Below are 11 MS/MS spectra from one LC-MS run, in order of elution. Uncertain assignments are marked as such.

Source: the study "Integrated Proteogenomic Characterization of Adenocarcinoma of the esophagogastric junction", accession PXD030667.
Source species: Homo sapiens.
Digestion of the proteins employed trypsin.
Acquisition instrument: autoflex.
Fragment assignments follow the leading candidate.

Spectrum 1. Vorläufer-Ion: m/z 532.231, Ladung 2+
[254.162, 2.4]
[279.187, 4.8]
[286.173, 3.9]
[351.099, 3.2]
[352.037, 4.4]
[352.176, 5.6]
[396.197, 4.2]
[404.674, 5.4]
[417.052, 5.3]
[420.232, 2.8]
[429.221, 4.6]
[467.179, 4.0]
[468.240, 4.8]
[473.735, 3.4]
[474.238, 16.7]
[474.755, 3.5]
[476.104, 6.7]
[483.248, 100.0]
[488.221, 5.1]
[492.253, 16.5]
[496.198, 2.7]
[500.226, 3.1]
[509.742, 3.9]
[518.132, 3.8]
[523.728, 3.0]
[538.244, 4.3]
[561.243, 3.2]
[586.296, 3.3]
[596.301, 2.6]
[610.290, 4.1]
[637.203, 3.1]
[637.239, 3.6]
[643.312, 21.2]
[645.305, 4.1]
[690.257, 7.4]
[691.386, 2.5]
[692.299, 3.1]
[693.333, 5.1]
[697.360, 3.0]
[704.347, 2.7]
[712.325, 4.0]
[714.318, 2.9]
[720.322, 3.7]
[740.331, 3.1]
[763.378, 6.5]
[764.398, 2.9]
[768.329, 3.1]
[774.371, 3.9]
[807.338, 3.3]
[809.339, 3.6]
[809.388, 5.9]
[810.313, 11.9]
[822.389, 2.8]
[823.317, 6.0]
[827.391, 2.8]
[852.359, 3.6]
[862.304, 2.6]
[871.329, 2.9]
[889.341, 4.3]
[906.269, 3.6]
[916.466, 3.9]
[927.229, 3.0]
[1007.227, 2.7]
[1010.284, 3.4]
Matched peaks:
| m/z | ion |
|---|---|
| 254.162 | b2 |
| 396.197 | b9-98^2 |
| 483.248 | precursor-98^2 |
| 523.728 | precursor-17^2 |
| 586.296 | y6 |
| 643.312 | y7 |
| 690.257 | b6 |
| 712.325 | y8-98 |
| 809.388 | y9-98 |
| 810.313 | y8 |
| 871.329 | b9-18 |
| 889.341 | b9 |
Top hit: RPS(+79.97)GPDGAAR (prob. 99%)
Modified residues: phosphorylation on S3
Cleavages seen: 5 of 9
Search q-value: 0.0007
Taxon: Homo sapiens

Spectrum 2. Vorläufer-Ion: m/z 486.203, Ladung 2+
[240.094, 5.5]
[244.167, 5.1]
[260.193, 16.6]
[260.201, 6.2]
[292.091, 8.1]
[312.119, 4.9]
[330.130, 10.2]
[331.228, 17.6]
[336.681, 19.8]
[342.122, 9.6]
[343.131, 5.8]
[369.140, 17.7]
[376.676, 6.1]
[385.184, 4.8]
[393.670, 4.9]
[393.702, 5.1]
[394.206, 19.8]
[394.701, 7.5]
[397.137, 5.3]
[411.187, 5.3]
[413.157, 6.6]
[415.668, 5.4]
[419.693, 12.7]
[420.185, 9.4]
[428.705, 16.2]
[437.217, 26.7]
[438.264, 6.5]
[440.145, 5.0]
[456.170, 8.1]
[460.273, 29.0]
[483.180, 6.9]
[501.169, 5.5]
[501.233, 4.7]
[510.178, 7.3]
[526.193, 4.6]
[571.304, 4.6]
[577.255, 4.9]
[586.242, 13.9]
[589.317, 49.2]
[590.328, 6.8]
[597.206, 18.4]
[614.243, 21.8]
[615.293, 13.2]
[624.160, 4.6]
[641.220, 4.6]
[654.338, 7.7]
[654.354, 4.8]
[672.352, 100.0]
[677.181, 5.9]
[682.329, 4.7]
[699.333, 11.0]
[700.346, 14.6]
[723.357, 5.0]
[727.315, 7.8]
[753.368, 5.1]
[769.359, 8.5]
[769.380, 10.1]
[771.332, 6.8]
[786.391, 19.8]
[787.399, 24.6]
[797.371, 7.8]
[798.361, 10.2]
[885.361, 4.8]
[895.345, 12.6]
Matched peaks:
| m/z | ion |
|---|---|
| 260.193 | y2 |
| 312.119 | int. EEA-18 |
| 330.130 | int. EEA |
| 331.228 | y3 |
| 336.681 | y6-98^2 |
| 393.702 | y7-98^2 |
| 437.217 | precursor-98^2 |
| 460.273 | y4 |
| 571.304 | y5-18 |
| 589.317 | y5 |
| 614.243 | b6-98 |
| 624.160 | b5-17 |
| 672.352 | y6-98 |
| 727.315 | b7-98 |
| 786.391 | y7-98 |
Top hit: SNT(+79.97)EEALK (prob. 80%) or S(+79.97)NTEEALK (prob. 20%)
The fragments leave the site open.
Taxon: Homo sapiens

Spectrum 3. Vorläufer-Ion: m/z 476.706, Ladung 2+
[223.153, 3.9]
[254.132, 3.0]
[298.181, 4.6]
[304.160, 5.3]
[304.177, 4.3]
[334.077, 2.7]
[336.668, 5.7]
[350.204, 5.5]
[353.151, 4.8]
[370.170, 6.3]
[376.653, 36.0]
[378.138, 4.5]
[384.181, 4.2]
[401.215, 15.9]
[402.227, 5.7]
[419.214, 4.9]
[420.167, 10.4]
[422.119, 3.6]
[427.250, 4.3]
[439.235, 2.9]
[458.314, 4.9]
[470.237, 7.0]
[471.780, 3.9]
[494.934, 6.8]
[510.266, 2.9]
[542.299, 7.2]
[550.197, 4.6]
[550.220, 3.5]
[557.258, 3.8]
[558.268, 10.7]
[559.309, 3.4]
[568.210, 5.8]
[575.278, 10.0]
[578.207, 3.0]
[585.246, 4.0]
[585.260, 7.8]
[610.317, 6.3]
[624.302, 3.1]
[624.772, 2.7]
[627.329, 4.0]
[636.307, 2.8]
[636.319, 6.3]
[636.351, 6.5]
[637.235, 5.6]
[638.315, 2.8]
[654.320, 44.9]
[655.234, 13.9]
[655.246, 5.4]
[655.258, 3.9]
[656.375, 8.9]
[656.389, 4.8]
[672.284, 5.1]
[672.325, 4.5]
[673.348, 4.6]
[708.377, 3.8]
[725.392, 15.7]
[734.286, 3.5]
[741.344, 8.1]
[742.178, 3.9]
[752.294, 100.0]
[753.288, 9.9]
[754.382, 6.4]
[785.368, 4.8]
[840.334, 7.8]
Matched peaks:
| m/z | ion |
|---|---|
| 298.181 | b3 |
| 304.160 | y2 |
| 376.653 | y6^2 |
| 384.181 | y3-17 |
| 401.215 | y3 |
| 470.237 | y4-98 |
| 550.197 | y4-18 |
| 557.258 | y5-98 |
| 568.210 | y4 |
| 637.235 | y5-18 |
| 654.320 | y6-98 |
| 655.246 | y5 |
| 734.286 | y6-18 |
| 752.294 | y6 |
Top hit: SLPSS(+79.97)PER (prob. 98%)
Modified residues: phosphorylation on S5
Cleavages seen: 5 of 7
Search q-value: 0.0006
Taxon: Homo sapiens

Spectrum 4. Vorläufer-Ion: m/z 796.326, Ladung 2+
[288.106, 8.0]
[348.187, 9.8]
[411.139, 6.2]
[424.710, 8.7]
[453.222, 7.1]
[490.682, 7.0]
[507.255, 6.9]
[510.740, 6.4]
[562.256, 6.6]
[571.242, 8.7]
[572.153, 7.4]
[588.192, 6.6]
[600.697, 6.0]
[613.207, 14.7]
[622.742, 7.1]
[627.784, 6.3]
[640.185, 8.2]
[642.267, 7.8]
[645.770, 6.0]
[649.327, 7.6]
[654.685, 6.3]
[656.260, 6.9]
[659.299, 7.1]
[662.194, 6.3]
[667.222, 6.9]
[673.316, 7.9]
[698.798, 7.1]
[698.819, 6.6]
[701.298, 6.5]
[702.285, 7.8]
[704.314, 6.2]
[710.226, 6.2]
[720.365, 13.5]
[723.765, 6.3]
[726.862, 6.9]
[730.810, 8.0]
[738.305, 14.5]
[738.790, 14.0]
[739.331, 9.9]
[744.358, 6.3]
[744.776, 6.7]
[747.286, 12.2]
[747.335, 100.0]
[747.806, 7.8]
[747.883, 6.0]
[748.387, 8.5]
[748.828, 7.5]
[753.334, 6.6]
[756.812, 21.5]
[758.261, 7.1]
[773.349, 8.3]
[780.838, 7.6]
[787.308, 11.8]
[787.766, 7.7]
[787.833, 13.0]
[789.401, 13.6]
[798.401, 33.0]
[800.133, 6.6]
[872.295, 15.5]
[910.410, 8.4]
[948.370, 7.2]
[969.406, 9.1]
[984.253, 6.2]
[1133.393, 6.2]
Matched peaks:
| m/z | ion |
|---|---|
| 348.187 | y3 |
| 411.139 | b3 |
| 622.742 | b11^2 |
| 649.327 | y6 |
| 659.299 | b6-98 |
| 704.314 | y13-17^2 |
| 720.365 | y7 |
| 747.335 | precursor-98^2 |
| 872.295 | b7 |
Top hit: S(+79.97)RSQSMDAMGLSNK (prob. 40%) or SRS(+79.97)QSMDAMGLSNK (prob. 35%) or SRSQS(+79.97)MDAMGLSNK (prob. 15%)
The fragments leave the site open.
Taxon: Homo sapiens

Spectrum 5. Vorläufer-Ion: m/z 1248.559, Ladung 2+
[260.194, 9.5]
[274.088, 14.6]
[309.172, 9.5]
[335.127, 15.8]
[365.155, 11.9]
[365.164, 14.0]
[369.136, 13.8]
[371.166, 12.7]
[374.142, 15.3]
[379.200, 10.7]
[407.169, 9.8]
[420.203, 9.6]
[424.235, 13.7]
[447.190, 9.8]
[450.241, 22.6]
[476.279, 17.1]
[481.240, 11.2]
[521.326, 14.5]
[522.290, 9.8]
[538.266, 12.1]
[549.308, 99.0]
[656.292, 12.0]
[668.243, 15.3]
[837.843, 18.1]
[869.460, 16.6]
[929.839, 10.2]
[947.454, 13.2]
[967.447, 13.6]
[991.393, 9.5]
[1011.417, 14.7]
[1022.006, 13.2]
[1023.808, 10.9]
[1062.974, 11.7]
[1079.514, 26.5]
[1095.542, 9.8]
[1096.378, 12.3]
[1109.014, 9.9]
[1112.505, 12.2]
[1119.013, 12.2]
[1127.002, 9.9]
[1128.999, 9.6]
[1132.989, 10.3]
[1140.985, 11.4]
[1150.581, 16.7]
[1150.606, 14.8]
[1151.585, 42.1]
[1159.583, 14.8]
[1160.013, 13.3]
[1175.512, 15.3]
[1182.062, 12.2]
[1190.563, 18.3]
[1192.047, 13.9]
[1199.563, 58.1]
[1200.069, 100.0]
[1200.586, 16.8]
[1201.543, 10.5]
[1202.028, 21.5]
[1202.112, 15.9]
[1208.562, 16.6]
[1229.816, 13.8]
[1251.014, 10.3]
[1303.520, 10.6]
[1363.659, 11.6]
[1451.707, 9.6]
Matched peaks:
| m/z | ion |
|---|---|
| 450.241 | b4 |
| 549.308 | b5 |
| 869.460 | y8-98 |
| 947.454 | b9 |
| 967.447 | y8 |
| 1011.417 | b18^2 |
| 1175.512 | b21^2 |
| 1199.563 | precursor-98^2 |
| 1200.069 | precursor-98^2 M+1 |
| 1451.707 | y13-98 |
Top hit: LQHAVPADDGTTRS(+79.97)PS(+79.97)IDSIQK (prob. 45%) or LQHAVPADDGTTRS(+79.97)PSIDS(+79.97)IQK (prob. 20%) or LQHAVPADDGTT(+79.97)RS(+79.97)PSIDSIQK (prob. 5%)
The fragments leave the site open.

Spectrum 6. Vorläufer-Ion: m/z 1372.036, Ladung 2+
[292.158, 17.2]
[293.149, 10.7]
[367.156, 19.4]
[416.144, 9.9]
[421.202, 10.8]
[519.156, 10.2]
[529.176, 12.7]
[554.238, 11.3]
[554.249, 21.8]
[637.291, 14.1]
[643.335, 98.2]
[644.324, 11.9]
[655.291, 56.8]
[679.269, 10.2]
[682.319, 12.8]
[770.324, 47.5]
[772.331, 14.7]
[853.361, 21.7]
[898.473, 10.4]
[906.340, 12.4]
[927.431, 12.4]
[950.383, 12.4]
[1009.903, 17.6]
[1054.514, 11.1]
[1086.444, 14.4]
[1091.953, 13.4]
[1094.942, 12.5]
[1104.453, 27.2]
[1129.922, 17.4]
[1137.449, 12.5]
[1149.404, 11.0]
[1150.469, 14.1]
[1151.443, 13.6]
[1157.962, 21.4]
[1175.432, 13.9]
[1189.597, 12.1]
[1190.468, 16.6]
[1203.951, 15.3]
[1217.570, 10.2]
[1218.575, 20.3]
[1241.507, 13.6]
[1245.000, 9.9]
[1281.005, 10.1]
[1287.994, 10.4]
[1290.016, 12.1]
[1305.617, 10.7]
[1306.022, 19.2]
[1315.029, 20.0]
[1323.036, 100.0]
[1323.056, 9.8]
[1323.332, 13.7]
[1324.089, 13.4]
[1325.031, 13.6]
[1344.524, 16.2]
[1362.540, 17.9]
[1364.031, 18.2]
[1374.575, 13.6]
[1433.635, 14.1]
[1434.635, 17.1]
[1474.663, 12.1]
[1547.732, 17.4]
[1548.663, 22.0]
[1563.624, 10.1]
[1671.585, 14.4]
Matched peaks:
| m/z | ion |
|---|---|
| 293.149 | y2-17 |
| 421.202 | y3-18 |
| 554.249 | y4 |
| 637.291 | y5-18 |
| 643.335 | b7 |
| 655.291 | y5 |
| 770.324 | y6 |
| 853.361 | y7-98 |
| 1054.514 | b11 |
| 1217.570 | b12 |
| 1323.056 | precursor-98^2 |
| 1433.635 | b14 |
| 1434.635 | b14 M+1 |
| 1548.663 | b15 |
| 1671.585 | y13-18 |
Top hit: GLMAGGRPEGQYSEDEDT(+79.97)DTDEYK (prob. 85%)
Modified residues: phosphorylation on T18
Cleavages seen: 8 of 23
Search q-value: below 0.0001
Taxon: Homo sapiens

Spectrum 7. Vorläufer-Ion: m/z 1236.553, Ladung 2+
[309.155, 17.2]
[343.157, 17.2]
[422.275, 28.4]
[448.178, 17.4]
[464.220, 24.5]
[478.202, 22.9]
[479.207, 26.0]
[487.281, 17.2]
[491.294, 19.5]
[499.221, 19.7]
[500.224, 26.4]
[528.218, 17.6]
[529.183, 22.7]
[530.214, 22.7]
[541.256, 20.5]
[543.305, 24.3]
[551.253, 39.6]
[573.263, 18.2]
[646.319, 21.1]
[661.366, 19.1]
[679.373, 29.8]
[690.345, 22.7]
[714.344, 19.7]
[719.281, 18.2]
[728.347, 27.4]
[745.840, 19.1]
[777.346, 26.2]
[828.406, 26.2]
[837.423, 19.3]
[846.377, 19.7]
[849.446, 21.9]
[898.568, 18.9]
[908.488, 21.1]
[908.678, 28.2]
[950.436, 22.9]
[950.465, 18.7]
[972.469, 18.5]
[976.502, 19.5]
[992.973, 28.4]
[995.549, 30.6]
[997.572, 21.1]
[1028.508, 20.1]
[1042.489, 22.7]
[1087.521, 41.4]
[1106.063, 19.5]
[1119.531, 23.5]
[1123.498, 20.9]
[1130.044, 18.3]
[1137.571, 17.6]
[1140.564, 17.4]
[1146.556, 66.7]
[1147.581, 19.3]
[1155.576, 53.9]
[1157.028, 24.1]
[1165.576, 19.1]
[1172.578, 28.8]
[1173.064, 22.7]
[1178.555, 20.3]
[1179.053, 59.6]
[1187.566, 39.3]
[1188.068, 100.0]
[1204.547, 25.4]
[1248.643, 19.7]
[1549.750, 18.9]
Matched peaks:
| m/z | ion |
|---|---|
| 422.275 | y3 |
| 464.220 | b5-64 |
| 491.294 | y4-98 |
| 500.224 | a5 |
| 528.218 | b5 |
| 551.253 | b6-64 |
| 679.373 | y6-98 |
| 728.347 | b7 |
| 777.346 | y6 |
| 846.377 | y7-18 |
| 1042.489 | b11 |
| 1123.498 | y10 |
| 1187.566 | precursor-98^2 |
| 1188.068 | precursor-98^2 M+1 |
| 1204.547 | precursor-64^2 |
Top hit: HGSM(+15.99)VSLVSGASGYSATSTSS(+79.97)FKK (prob. 80%)

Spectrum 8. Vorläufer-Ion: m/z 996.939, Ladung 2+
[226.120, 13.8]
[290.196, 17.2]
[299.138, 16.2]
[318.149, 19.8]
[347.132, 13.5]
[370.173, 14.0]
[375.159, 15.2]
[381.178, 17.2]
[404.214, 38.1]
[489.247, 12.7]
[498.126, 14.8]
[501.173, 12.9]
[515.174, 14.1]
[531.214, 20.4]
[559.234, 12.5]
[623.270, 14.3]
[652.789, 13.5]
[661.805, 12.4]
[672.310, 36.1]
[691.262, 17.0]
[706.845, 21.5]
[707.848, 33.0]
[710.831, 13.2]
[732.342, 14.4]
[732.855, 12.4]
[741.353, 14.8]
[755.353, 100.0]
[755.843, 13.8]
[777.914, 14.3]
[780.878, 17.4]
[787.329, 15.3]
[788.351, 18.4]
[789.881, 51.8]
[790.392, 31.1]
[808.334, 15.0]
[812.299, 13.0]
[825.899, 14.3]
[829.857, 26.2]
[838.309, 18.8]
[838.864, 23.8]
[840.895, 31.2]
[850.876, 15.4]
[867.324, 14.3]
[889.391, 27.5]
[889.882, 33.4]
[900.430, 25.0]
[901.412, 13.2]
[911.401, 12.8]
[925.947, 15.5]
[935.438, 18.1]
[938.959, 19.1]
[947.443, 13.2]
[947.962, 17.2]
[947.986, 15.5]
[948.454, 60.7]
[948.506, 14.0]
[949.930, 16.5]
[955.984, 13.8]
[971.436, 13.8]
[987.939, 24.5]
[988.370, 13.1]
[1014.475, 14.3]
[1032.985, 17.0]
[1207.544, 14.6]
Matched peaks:
| m/z | ion |
|---|---|
| 299.138 | b3-18 |
| 404.214 | y3 |
| 672.310 | y5 |
| 706.845 | y12^2 |
| 741.353 | y13-98^2 |
| 787.329 | y6 |
| 789.881 | y14-98^2 |
| 829.857 | y14-18^2 |
| 838.864 | y14^2 |
| 889.391 | y15^2 |
| 900.430 | y7 |
| 947.962 | precursor-98^2 |
| 987.939 | precursor-18^2 |
| 1014.475 | y8 |
Top hit: SQTPS(+79.97)PSTLNIDHMEQK (prob. 90%) or SQTPSPS(+79.97)TLNIDHMEQK (prob. 5%)
The fragments leave the site open.
Modified residues: phosphorylation on S5
Cleavages seen: 8 of 16
Taxon: Homo sapiens

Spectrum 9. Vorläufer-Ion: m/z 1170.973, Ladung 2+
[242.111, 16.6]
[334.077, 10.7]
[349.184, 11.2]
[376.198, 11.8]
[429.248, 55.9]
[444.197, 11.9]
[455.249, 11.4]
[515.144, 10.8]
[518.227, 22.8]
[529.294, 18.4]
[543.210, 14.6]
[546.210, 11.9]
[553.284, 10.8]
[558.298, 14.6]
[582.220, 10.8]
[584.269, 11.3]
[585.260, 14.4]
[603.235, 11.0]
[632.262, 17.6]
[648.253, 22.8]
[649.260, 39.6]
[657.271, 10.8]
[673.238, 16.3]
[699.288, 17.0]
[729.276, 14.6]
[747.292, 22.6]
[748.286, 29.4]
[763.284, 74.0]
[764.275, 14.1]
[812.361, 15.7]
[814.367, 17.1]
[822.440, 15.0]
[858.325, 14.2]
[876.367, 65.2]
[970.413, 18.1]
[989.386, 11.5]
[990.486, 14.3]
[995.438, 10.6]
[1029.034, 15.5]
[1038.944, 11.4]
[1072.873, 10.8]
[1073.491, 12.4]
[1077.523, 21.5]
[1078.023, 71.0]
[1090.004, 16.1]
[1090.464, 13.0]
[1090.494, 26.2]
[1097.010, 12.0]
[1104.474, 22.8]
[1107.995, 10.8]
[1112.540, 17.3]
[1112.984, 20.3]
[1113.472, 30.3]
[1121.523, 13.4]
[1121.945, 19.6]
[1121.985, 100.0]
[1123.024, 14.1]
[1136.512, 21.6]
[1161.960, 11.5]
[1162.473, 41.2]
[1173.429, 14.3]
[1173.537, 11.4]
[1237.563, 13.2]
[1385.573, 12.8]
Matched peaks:
| m/z | ion |
|---|---|
| 334.077 | b3-18 |
| 444.197 | y3 |
| 515.144 | b4 |
| 518.227 | b5-98 |
| 632.262 | b6-98 |
| 648.253 | y5 |
| 747.292 | b7-98 |
| 763.284 | y6 |
| 812.361 | y7-64 |
| 876.367 | y7 |
| 995.438 | y17^2 |
| 1038.944 | y18^2 |
| 1121.985 | precursor-98^2 |
| 1136.512 | y9 |
| 1161.960 | precursor-18^2 |
| 1162.473 | precursor-17^2 |
| 1237.563 | y10 |
Top hit: S(+79.97)PSYTNDSTATFIIDGM(+15.99)HC(+57.02)K (prob. 99%)
Modified residues: phosphorylation on S1, oxidation on M17 and carbamidomethylation on C19
Cleavages seen: 9 of 19
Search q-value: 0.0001
Taxon: Homo sapiens

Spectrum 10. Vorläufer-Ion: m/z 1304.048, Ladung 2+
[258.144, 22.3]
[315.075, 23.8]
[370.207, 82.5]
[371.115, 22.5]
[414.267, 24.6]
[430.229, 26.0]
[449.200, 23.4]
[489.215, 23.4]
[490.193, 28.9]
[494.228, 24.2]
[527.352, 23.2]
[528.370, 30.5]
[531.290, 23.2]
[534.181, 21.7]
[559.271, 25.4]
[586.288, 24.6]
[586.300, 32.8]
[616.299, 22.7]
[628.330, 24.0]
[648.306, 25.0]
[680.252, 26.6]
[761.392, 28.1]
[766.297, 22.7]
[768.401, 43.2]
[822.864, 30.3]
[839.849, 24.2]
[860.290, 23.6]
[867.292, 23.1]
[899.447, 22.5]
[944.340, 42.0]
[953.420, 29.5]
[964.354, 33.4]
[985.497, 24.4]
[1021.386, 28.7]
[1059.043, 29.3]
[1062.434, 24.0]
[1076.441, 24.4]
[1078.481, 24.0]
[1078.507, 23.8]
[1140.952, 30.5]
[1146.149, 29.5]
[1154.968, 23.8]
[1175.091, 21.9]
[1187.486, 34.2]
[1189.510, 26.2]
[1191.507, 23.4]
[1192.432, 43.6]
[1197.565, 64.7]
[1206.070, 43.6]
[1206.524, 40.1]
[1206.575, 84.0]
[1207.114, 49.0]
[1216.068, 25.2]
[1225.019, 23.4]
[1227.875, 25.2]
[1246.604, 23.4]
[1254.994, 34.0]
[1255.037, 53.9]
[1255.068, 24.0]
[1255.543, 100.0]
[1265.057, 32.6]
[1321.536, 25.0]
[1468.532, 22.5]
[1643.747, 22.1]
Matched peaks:
| m/z | ion |
|---|---|
| 414.267 | y4 |
| 527.352 | y5 |
| 531.290 | b5-98 |
| 768.401 | y7-17 |
| 964.354 | b8 |
| 1192.432 | b10 |
| 1255.068 | precursor-98^2 |
| 1643.747 | y15 |
Top hit: FSKVS(+79.97)S(+79.97)PAPMEGGEEEEELLGPK (prob. 45%) or FS(+79.97)KVSS(+79.97)PAPMEGGEEEEELLGPK (prob. 15%)
The fragments leave the site open.

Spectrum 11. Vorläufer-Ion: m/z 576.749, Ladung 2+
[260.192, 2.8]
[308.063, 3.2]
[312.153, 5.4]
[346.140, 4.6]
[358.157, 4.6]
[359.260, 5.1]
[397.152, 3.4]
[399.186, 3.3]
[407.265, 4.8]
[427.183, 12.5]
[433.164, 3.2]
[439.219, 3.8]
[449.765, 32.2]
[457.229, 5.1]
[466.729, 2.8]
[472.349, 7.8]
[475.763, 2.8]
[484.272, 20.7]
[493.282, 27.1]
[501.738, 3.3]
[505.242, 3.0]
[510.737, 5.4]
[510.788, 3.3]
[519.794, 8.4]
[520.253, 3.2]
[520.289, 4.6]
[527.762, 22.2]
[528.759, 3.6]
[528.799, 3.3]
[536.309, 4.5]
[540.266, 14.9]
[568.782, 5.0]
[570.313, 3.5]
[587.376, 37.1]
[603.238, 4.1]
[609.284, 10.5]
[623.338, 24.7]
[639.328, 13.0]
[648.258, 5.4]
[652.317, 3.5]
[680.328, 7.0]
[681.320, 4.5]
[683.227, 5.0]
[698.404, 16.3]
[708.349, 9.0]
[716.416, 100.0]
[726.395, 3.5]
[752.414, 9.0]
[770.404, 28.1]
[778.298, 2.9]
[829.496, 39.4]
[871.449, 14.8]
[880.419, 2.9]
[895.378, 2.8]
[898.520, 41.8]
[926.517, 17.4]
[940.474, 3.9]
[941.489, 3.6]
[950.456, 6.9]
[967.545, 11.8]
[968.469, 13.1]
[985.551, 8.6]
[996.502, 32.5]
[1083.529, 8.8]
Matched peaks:
| m/z | ion |
|---|---|
| 407.265 | y3 |
| 527.762 | precursor-98^2 |
| 536.309 | y4 |
| 623.338 | y5 |
| 648.258 | b6-98 |
| 770.404 | y6 |
| 871.449 | y7 |
| 940.474 | y8-98 |
Top hit: NS(+79.97)TFSEIFK (prob. 90%)
Modified residues: phosphorylation on S2
Cleavages seen: 5 of 8
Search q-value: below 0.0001
Taxon: Homo sapiens